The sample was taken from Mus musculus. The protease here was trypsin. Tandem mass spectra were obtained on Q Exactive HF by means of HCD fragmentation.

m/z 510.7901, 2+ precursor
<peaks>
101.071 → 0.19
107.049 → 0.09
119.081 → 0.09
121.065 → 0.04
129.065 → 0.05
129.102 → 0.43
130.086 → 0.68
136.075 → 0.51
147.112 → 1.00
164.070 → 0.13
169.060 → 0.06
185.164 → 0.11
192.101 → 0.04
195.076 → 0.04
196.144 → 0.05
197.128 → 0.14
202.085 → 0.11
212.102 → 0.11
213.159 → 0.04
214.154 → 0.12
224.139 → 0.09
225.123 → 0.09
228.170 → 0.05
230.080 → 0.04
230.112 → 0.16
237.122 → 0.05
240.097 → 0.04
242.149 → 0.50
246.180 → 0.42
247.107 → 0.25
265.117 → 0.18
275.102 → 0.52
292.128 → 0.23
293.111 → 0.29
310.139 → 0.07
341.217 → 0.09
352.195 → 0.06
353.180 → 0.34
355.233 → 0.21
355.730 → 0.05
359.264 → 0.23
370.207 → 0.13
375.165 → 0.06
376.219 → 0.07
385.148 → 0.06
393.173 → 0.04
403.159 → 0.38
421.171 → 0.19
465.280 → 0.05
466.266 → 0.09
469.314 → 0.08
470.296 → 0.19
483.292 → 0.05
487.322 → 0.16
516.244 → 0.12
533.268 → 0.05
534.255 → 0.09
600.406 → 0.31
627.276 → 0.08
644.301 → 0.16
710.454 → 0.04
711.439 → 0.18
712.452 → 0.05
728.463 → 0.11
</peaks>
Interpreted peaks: 147.112 y1+ +K; 246.180 y2+ +V; 359.264 y3+ +L; 487.322 y4+ +Q; 600.406 y5+ +L; 728.463 y6+ +Q; 293.111 b2+ +(fo)-YT; 421.171 b3+ +Q; 534.255 b4+ +L; 129.102 y1-H2O+; 130.086 y1-NH3+; 228.170 y2-H2O+; 469.314 y4-H2O+; 470.296 y4-NH3+; 711.439 y6-NH3+; 275.102 b2-H2O+; 403.159 b3-H2O+; 516.244 b4-H2O+; 644.301 b5-H2O+; 164.070 a1+; 265.117 a2+; 393.173 a3+; 185.164 int LV-CO; 212.102 int TQ-H2O; 213.159 int LV; 214.154 int QL-CO; 230.112 int TQ; 242.149 int QL; 341.217 int QLV; 355.233 int LQL; 370.207 int QLQ; 483.292 int QLQL; 101.071 immonium Q; 136.075 immonium Y
Peptide matches:
1. (fo)-YTQLQLVK, probable
2. YT(fo)QLQLVK, unlikely
The doubt is over which residue is modified.
Mods: formylation on the N-terminus; Chemical formula: C47H77N11O14; Monoisotopic mass: 1019.5651 Da; Error: +0.5 ppm; Bonds covered: 6 of 7; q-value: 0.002; Protein match: NACHT, LRR and PYD domains-containing protein 3 (Nlrp3, Q8R4B8); Protein's organism: Mus musculus; Measured neutral mass: 1019.566 Da; Order not fixed by the main ion series: Y1-T2